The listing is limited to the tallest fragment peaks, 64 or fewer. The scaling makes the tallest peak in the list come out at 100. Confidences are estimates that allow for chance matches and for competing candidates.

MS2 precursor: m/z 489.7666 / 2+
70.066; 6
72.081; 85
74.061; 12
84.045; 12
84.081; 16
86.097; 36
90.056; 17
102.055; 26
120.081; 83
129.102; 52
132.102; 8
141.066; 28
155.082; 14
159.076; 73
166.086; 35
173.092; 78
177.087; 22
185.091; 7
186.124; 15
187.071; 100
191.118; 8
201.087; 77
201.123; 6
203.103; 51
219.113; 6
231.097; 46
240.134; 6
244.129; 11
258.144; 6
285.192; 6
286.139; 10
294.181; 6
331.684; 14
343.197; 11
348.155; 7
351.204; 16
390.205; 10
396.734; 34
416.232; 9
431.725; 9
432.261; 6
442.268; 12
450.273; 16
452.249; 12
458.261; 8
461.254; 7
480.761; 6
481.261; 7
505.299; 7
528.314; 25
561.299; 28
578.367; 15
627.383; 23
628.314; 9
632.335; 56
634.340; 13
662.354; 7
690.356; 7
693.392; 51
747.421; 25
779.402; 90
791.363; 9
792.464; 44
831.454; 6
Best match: GEVDKVGKF
Estimated confidence: 99%
PTMs: none; Molecular formula: C44H71N11O14; Monoisotopic mass: 977.5182 Da; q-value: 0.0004; Taxon: Homo sapiens; Order taken from the database: none
Labelled peaks: y1 +F at 166.086; y2 +K at 294.181; y3 +G at 351.204; y4 +V at 450.273; y5 +K at 578.367; y6 +D at 693.392; y7 +V at 792.464; y7++ at 396.734; y8++ +E at 461.254; b2 +GE at 187.071; b3 +V at 286.139; y4-H2O at 432.261; y8-H2O++ at 452.249; a2 at 159.076; a3 at 258.144; prec-H2O++ at 480.761; int(KVG) at 285.192; int(VDK) at 343.197; int(VDKV) at 442.268; V immonium at 72.081; E-H2O immonium at 84.045; K-NH3 immonium at 84.081; E immonium at 102.055; F immonium at 120.081; prec-H2O++ isotope at 481.261
Probable co-eluting peptide: AEFAERSVA (2+), giving y1 at 90.056; b2 at 201.087; b3 at 348.155; y5 at 561.299; y6 at 632.335; y7 at 779.402

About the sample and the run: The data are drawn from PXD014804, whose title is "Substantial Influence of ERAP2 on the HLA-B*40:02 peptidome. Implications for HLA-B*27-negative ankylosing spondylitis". Biological source: Homo sapiens. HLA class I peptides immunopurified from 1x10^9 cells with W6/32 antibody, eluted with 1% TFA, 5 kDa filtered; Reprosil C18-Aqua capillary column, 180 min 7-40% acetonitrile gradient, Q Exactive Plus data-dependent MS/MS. Conditions of this sample: strain: HMy2.C1R transfected with HLA-B*40:02; material: B lymphoblastoid cells; extract: HLA class I-bound peptides (W6/32 immunoaffinity, acid elution). Enzyme: none (no digestion step). Fragmentation was carried out by HCD.